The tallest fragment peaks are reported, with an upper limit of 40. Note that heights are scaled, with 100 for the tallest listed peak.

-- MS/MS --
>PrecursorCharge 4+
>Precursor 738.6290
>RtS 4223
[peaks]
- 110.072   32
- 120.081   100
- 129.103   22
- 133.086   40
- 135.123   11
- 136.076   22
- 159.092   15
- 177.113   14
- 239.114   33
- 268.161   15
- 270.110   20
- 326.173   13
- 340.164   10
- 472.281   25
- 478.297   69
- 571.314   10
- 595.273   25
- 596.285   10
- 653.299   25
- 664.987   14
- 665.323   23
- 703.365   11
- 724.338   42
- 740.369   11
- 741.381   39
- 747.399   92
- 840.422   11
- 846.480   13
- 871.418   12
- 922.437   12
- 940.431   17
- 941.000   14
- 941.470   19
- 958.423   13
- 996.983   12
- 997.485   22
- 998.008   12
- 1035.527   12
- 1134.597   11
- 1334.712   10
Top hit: THTQGQAFSLSVFHHWQIVPGDPLDK(+6)
Confidence: 90%
Could also be: none close
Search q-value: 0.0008
Protein: 116 kDa U5 small nuclear ribonucleoprotein component (Eftud2, O08810)
Organism: Mus musculus
Neutral mass: 2950.487 Da
Residues the ladder does not order: T1-H2, Q4-Q6, S11-Q17, P20-D22, P23-L24, D25-K26
Identified fragments:
- 268.161: y2
- 478.297: y4
- 747.399: y7
- 846.480: y8
- 941.000: y16^2
- 239.114: b2
- 340.164: b3
- 653.299: b6
- 724.338: b7
- 871.418: b8
- 958.423: b9
- 996.983: b17^2
- 664.987: b17^3
- 135.123: y1-18
- 940.431: b9-18
- 270.110: internal PGD
- 326.173: internal DPL
- 595.273: internal PGDPLD
- 110.072: immonium H
- 120.081: immonium F
- 159.092: immonium W
- 665.323: b17^3 isotope
- 997.485: b17^2 isotope

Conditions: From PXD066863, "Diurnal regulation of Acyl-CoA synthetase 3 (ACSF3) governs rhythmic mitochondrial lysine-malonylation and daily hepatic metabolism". Organism(s): Mus musculus. The study asks how the mitochondrial enzyme ACSF3 drives daily rhythms of protein lysine malonylation and hepatic metabolism. Livers from control shRNA and Acsf3 knockdown mice were collected around the clock, spiked with a common heavy SILAC liver reference, and malonylated peptides were enriched and quantified. Conditions of this sample: material: liver; genotype: Acsf3 knockdown (sh-Acsf3); time: 21 hour; extract: anti-malonyl-lysine antibody enrichment; spike-in: heavy SILAC liver reference mix. enzyme=trypsin. Instrument: Orbitrap Exploris 480; fragmentation: HCD.